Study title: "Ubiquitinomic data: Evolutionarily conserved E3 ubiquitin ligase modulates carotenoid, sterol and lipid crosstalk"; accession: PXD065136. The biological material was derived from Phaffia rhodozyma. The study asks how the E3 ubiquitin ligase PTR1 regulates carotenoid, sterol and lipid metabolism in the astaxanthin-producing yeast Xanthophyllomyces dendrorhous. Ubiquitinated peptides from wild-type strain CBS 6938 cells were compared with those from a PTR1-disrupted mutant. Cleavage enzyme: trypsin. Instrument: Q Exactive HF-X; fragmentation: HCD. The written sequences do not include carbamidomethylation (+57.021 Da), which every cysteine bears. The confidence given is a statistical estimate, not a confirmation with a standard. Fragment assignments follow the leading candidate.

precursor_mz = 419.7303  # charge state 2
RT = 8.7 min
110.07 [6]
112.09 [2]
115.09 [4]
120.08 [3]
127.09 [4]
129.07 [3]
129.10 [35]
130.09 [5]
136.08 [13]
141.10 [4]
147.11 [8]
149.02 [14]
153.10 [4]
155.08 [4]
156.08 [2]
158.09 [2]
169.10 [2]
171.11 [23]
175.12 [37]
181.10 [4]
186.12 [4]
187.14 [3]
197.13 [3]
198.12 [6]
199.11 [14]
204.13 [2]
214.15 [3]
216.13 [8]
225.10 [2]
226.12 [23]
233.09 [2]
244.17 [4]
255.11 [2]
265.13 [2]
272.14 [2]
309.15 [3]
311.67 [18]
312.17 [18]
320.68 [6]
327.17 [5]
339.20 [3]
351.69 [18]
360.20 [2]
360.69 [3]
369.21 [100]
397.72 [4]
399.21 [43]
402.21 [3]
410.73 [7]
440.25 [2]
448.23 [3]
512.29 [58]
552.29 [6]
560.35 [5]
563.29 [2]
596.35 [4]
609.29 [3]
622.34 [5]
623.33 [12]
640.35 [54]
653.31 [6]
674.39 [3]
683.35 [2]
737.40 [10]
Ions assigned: [(175.12, "y1"), (399.21, "y3"), (512.29, "y4"), (640.35, "y5"), (320.68, "y5++"), (737.40, "y6"), (369.21, "y6++"), (199.11, "b2"), (327.17, "b3"), (440.25, "b4"), (158.09, "y1-NH3"), (622.34, "y5-H2O"), (623.33, "y5-NH3"), (311.67, "y5-H2O++"), (312.17, "y5-NH3++"), (360.20, "y6-H2O++"), (360.69, "y6-NH3++"), (181.10, "b2-H2O"), (309.15, "b3-H2O"), (171.11, "a2"), (410.73, "p-H2O++"), (198.12, "internal PQ-CO"), (225.10, "internal SH"), (226.12, "internal PQ"), (339.20, "internal PQI"), (563.29, "internal PQISH"), (110.07, "immonium H"), (112.09, "immonium R-NH3")]
Best match: TPQISHR
Est. probability: 99%
Modifications: none | Formula: C35H59N13O11 | Monoisotopic mass: 837.4457 Da | Explained intensity: 71% | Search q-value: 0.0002 | Organism: Phaffia rhodozyma | Observed mass: 837.446 Da | Stretches of unproven order: S5-H6